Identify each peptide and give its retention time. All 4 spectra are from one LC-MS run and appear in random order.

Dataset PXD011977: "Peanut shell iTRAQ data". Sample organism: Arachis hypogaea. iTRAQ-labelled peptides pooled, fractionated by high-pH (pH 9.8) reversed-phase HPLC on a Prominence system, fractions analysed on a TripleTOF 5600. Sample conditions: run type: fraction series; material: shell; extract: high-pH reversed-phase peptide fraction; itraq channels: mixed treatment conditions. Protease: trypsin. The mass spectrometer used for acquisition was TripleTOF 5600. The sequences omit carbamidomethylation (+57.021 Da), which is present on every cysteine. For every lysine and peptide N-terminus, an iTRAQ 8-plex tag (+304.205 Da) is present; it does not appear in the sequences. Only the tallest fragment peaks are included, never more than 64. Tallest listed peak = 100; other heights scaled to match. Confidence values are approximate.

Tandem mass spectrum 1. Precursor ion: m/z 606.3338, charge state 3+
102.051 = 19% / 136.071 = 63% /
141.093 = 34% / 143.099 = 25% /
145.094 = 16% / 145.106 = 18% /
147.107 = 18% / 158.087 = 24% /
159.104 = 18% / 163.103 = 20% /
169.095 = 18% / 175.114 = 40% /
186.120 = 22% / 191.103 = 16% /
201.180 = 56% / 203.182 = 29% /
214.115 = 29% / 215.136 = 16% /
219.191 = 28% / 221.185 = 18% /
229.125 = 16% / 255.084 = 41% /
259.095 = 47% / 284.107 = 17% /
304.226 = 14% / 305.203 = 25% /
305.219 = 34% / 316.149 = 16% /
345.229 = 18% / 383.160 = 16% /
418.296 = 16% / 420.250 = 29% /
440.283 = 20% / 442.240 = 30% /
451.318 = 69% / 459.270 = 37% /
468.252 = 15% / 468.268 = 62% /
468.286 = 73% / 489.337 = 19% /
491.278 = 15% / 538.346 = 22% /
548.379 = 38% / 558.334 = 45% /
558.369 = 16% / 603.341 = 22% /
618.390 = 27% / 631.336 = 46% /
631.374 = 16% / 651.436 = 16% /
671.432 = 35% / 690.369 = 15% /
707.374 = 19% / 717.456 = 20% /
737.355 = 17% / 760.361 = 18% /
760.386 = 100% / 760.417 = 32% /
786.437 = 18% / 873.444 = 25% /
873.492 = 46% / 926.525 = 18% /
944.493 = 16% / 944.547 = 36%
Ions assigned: 345.229 y3 +VAR; 459.270 y4 +N; 558.334 y5 +V; 671.432 y6 +L; 786.437 y7 +D; 873.492 y8 +S; 468.268 b1 +Y; 631.336 b2 +Y; 760.386 b3 +E; 944.493 b5 +LA; 442.240 y4-NH3; 440.283 a1; 603.341 a2; 316.149 int SDL
Proposed peptide: YYELASDLVNVAR
Chance of being right: 0.99
RT (min): 50.9

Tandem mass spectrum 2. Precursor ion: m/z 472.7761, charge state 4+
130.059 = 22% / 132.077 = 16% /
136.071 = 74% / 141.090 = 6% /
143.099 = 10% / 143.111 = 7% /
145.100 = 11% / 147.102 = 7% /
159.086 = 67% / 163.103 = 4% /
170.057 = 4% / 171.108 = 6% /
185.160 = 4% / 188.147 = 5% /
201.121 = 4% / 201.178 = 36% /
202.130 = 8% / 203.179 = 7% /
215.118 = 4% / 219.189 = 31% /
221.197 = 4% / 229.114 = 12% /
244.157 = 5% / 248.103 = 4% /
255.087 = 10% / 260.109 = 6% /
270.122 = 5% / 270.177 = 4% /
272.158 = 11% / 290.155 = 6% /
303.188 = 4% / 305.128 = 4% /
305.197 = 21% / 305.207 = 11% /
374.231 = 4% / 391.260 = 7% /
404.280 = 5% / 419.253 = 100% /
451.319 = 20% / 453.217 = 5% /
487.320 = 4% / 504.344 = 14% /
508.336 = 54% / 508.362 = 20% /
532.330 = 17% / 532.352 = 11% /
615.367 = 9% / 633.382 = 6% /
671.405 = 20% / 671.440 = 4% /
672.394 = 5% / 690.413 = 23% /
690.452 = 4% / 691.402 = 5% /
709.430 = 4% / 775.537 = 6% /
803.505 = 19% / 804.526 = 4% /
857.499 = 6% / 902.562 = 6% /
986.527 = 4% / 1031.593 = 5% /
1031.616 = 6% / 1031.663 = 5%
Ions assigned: 451.319 y1 +K; 508.336 y2 +G; 671.405 y3 +Y; 857.499 y4 +W; 986.527 y5 +E; 419.253 b1 +N; 532.330 b2 +I; 633.382 b3 +T; 690.413 b4 +G; 803.505 b5 +L; 902.562 b6 +V; 1031.593 b7 +E; 615.367 b3-H2O; 672.394 b4-H2O; 391.260 a1; 504.344 a2; 272.158 int ITG
Proposed peptide: NITGLVEWYGK
Chance of being right: 0.99
RT (min): 35.8

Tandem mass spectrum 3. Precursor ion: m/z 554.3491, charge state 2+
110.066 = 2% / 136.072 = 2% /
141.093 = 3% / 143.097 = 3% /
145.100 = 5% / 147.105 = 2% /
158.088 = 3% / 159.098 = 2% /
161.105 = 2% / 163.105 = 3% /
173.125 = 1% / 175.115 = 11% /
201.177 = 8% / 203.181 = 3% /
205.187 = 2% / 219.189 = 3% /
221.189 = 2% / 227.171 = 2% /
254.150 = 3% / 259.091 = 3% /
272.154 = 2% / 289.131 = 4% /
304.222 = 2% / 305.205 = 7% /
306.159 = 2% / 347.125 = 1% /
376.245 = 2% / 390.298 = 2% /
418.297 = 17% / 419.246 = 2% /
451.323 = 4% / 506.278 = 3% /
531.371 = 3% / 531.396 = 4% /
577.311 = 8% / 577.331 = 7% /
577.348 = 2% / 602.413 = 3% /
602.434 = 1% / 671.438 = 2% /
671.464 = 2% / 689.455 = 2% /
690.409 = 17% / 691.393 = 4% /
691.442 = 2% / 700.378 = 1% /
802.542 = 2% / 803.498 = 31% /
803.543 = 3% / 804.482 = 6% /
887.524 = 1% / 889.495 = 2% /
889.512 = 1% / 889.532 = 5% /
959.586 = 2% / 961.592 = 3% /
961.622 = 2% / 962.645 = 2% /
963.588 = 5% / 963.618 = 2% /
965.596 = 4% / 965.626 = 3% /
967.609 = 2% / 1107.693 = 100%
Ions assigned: 306.159 y2 +MR; 419.246 y3 +L; 506.278 y4 +S; 577.311 y5 +A; 690.409 y6 +L; 418.297 b1 +I; 531.371 b2 +L; 602.413 b3 +A; 689.455 b4 +S; 802.542 b5 +L; 289.131 y2-NH3; 671.438 b4-H2O; 390.298 a1; 1107.693 prec
Proposed peptide: ILASLMR
Chance of being right: 0.90
RT (min): 39.4

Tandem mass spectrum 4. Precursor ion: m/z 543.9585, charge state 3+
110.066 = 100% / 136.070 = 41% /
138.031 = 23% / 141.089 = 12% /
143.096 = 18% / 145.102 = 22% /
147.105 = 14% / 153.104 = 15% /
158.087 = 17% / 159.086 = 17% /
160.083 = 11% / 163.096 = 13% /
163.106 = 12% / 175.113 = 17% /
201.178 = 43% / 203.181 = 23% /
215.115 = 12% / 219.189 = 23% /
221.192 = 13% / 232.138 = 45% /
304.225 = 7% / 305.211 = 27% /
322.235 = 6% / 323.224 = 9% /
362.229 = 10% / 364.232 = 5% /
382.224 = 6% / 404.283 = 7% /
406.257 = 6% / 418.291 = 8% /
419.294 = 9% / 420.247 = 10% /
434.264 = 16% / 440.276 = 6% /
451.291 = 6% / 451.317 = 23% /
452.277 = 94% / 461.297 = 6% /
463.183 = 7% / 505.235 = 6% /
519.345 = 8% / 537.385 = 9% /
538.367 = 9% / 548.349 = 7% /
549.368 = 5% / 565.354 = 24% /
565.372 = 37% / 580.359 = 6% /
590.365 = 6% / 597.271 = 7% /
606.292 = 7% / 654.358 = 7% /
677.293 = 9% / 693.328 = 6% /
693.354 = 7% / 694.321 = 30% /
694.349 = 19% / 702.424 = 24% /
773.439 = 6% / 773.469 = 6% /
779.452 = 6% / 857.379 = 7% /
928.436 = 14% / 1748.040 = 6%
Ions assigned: 232.138 y2 +GR; 597.271 y5 +SYD; 694.321 y6 +P; 857.379 y7 +Y; 452.277 b1 +F; 565.372 b2 +L; 702.424 b3 +H; 773.469 b4 +A; 215.115 y2-NH3; 677.293 y6-NH3; 463.183 int PSYD; 305.211 tag ion
Proposed peptide: FLHAYPSYDGR
Chance of being right: 0.99
RT (min): 18.9